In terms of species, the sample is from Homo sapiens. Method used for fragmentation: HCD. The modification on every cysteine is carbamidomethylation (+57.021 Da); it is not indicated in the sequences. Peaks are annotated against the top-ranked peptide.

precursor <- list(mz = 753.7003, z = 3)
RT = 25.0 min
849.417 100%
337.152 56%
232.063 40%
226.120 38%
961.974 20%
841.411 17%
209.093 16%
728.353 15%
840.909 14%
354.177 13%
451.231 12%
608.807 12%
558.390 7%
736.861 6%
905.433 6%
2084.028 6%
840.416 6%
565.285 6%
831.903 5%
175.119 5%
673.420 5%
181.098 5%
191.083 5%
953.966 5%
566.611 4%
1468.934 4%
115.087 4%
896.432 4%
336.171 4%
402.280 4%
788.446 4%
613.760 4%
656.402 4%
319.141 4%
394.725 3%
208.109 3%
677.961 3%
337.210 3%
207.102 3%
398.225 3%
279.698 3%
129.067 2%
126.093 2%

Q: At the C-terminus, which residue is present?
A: Arginine (R).

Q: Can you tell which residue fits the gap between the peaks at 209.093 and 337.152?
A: Measured gap 128.059 versus residue mass 128.059: a match to glutamine (Q).

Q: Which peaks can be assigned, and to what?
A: 175.12 (y1), 402.28 (y3), 558.39 (y4), 279.70 (y4++), 673.42 (y5), 337.21 (y5++), 788.45 (y6), 394.73 (y6++), 565.29 (y9++), 608.81 (y10++), 736.86 (y12++), 849.42 (y14++), 961.97 (y16++), 209.09 (b2), 337.15 (b3), 728.35 (y12-NH3++), 840.42 (y14-H2O++), 840.91 (y14-NH3++), 191.08 (b2-H2O), 319.14 (b3-H2O), 181.10 (a2), 226.12 (int. PQ), 354.18 (int. QPQ), 451.23 (int. PQPQ), 841.41 (y14-NH3++ 13C)

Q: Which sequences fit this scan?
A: {"[Gln->pyro-Glu]-QPQPQPQQQSPEDDDRKVR": "high, 99%"}